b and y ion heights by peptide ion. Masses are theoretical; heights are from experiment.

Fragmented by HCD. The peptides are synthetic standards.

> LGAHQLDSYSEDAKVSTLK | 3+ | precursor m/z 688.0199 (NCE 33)
147.113	100	y1
171.113	21	b2
242.150	9	b3
260.197	31	y2
338.224	11	y6^2
361.245	19	y3
368.193	11	b7^2
373.742	42	y7^2
379.209	55	b4
411.709	19	b8^2
431.256	32	y8^2
448.277	64	y4
493.241	3	b9^2
495.777	17	y9^2
507.267	66	b5
536.757	15	b10^2
539.293	49	y10^2
547.345	89	y5
620.352	39	b6
620.825	15	y11^2
658.791	15	b12^2
664.341	33	y12^2
675.440	54	y6
721.854	19	y13^2
735.378	59	b7
746.477	56	y7
778.396	28	y14^2
807.892	17	b15^2
822.410	100	b8
842.425	29	y15^2
851.408	5	b16^2
861.504	84	y8
910.955	11	y16^2
958.473	5	b18^2
974.984	5	y18^2
985.474	40	b9
990.547	52	y9
1072.506	19	b10
1077.579	88	y10
1201.548	13	b11
1240.642	11	y11
1316.575	24	b12
1327.674	4	y12
1387.612	28	b13
1442.701	5	y13

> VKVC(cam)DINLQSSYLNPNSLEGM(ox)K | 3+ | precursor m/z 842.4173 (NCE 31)
147.113	6	y1
228.171	8	b2
294.148	4	y2
327.239	4	b3
351.170	15	y3
415.215	7	b7^2
446.216	37	y8^2
471.758	9	b8^2
480.212	15	y4
487.270	4	b4
503.237	6	y9^2
535.787	6	b9^2
579.303	5	b10^2
593.296	8	y5
602.297	7	b5
680.328	14	y6
715.381	18	b6
794.371	12	y7
817.914	3	b14^2
829.424	35	b7
891.424	100	y8
942.508	29	b8
1005.467	47	y9
1070.566	13	b9
1118.551	23	y10
1157.598	7	b10
1244.630	12	b11
1281.614	6	y11
1368.646	4	y12
1407.694	9	b12
1455.678	9	y13
1520.778	3	b13
1634.821	4	b14

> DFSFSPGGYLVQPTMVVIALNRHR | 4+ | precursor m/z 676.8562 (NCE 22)
175.119	1	y1
263.103	14	b2
350.135	7	b3
437.256	1	y11^3
469.606	11	y12^3
489.801	1	y8^2
497.203	2	b4
512.293	4	y13^3
539.336	1	y9^2
545.315	5	y14^3
583.010	2	y15^3
584.235	7	b5
604.856	1	y10^2
637.365	1	y16^3
655.380	3	y11^2
695.406	1	y5
703.906	100	y12^2
707.730	47	y19^3
736.741	23	y20^3
767.935	54	y13^2
785.763	4	y21^3
795.331	2	b8
814.774	8	y22^3
817.470	32	y14^2
874.012	9	y15^2
955.543	1	y16^2
958.394	11	b9
1012.565	1	y18^2
1061.091	2	y19^2
1071.478	10	b10
1170.547	3	b11
1298.605	1	b12

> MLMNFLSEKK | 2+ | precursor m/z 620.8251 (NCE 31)
147.113	13	y1
245.132	59	b2
275.208	15	y2
376.172	5	b3
404.250	4	y3
433.243	3	y7^2
490.215	4	b4
491.282	19	y4
498.763	26	y8^2
555.305	21	y9^2
604.366	18	y5
637.284	5	b5
750.368	1	b6
751.435	23	y6
865.478	55	y7
996.518	100	y8
1109.602	19	y9

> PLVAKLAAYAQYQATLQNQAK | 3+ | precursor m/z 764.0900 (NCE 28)
147.113	11	y1
211.144	41	b2
218.150	13	y2
310.213	44	b3
346.208	6	y3
351.201	3	y6^2
381.250	11	b4
401.725	2	y7^2
460.251	34	y4
464.287	10	b9^2
499.805	15	b10^2
501.272	7	y9^2
509.345	9	b5
563.835	53	b11^2
582.804	16	y10^2
588.310	38	y5
622.429	8	b6
645.366	24	b12^2
646.833	3	y11^2
682.352	3	y12^2
693.466	17	b7
701.394	41	y6
709.396	20	b13^2
744.914	11	b14^2
795.438	4	b15^2
802.442	81	y7
873.479	100	y8
927.566	21	b9
955.510	93	y17^2
991.029	6	y18^2
998.603	30	b10
1001.537	54	y9
1040.563	8	y19^2
1126.662	33	b11
1164.601	36	y10
1289.725	8	b12
1292.659	7	y11
1363.696	5	y12

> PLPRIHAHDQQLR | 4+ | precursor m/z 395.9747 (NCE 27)
175.119	5	y1
211.144	5	b2
288.203	3	y2
308.184	1	b8^3
346.526	2	b9^3
389.212	1	b10^3
398.707	10	y6^2
416.262	5	y3
457.585	100	y11^3
461.772	1	b8^2
495.280	27	y12^3
544.320	7	y4
559.297	1	y9^2
637.347	1	y10^2
647.344	1	b11^2
659.347	10	y5
685.874	2	y11^2
785.478	1	b7
796.406	3	y6
867.443	1	y7

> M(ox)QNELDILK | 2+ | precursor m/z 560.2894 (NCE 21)
147.113	41	y1
260.197	47	y2
276.101	64	b2
373.281	32	y3
390.144	12	b3
486.772	3	y8^2
488.308	31	y4
519.187	18	b4
601.392	29	y5
632.271	11	b5
730.435	27	y6
747.298	21	b6
844.477	100	y7
860.382	20	b7
972.536	11	y8
973.466	15	b8

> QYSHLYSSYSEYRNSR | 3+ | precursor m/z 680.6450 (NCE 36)
175.119	12	y1
262.151	4	y2
292.129	4	b2
348.183	23	y5^2
376.194	6	y3
379.161	4	b3
456.220	1	y7^2
483.719	12	b8^2
516.220	1	b4
537.752	4	y8^2
581.268	5	y9^2
624.784	31	y10^2
695.358	4	y5
706.315	100	y11^2
762.857	82	y12^2
831.387	26	y13^2
874.903	44	y14^2
911.433	2	y7
956.435	5	y15^2
1248.560	4	y10

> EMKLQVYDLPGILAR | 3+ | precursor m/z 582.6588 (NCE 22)
175.119	1	y1
246.156	1	y2
261.090	1	b2
313.703	80	y6^2
359.240	4	y3
365.202	2	b6^2
370.245	7	y7^2
446.733	2	b7^2
472.324	3	y4
504.247	10	b8^2
509.290	2	y9^2
529.346	13	y5
558.824	1	y10^2
560.789	9	b9^2
626.398	100	y6
630.328	2	b5
637.826	1	b11^2
694.368	2	b12^2
729.396	6	b6
739.482	5	y7
743.443	2	y13^2
854.509	12	y8
892.460	2	b7
1007.487	23	b8
1017.573	3	y9
1120.571	13	b9

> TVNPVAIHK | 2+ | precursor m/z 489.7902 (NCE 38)
147.113	65	y1
201.123	80	b2
284.172	100	y2
315.166	12	b3
332.711	23	y6^2
397.256	21	y3
468.293	43	y4
567.361	19	y5
664.414	57	y6
778.457	24	y7

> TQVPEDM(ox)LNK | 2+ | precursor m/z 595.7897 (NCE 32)
147.113	5	y1
230.114	100	b2
261.156	1	y2
329.182	23	b3
431.702	10	y7^2
481.237	5	y8^2
521.275	3	y4
555.277	1	b5
636.302	4	y5
670.304	1	b6
765.345	2	y6
862.398	81	y7
961.466	23	y8

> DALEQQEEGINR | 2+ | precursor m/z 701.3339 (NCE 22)
175.119	13	y1
187.071	26	b2
289.162	51	y2
300.155	56	b3
402.246	9	y3
429.198	49	b4
459.267	51	y4
487.239	16	y8^2
551.760	27	y9^2
557.257	23	b5
588.310	38	y5
608.302	60	y10^2
643.820	3	y11^2
685.315	21	b6
717.353	66	y6
814.358	21	b7
845.411	77	y7
943.400	18	b8
973.470	100	y8
1000.422	6	b9
1102.512	74	y9
1113.506	18	b10
1215.596	7	y10
1227.549	4	b11

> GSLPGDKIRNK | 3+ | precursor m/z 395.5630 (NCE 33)
145.061	6	b2
147.113	5	y1
258.145	1	b3
261.156	3	y2
329.722	5	y5^2
387.235	2	y6^2
415.746	23	y7^2
417.257	8	y3
464.272	100	y8^2
520.814	4	y9^2
530.341	22	y4
658.436	20	y5
773.463	14	y6
830.484	48	y7
927.537	3	y8